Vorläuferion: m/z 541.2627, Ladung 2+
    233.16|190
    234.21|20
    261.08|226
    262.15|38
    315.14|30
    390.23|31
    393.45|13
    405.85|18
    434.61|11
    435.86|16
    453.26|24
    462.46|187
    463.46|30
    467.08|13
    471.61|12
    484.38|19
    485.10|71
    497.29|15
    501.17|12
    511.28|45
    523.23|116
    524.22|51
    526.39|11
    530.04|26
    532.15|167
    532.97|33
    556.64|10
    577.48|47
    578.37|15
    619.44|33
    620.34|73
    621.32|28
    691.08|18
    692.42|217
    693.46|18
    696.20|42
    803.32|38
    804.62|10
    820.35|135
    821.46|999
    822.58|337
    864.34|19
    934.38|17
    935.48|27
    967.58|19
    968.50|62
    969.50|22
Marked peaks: 462.46 y_4 | 577.48 y_5 | 692.42 y_6 | 821.46 y_7 | 968.50 y_8 | 261.08 b_2 | 390.23 b_3 | 620.34 b_5 | 935.48 b_8 | 233.16 a_2 | 532.15 p-H2O^2 | 463.46 y_4 13C | 578.37 y_5 13C | 621.32 b_5 13C | 693.46 y_6 13C | 822.58 y_7 13C | 969.50 y_8 13C
Call: IFEN(deam)DPFAK
How sure: high
Precursor error: -1.8 ppm | Bond coverage: 6 of 8 | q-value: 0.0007 | Residues whose order the peaks leave open: P6-A8

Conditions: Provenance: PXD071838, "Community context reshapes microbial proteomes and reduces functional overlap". The digesting enzyme was trypsin. MS/MS fragmentation: CID. The fragment scans are low resolution (about ±0.5 m/z).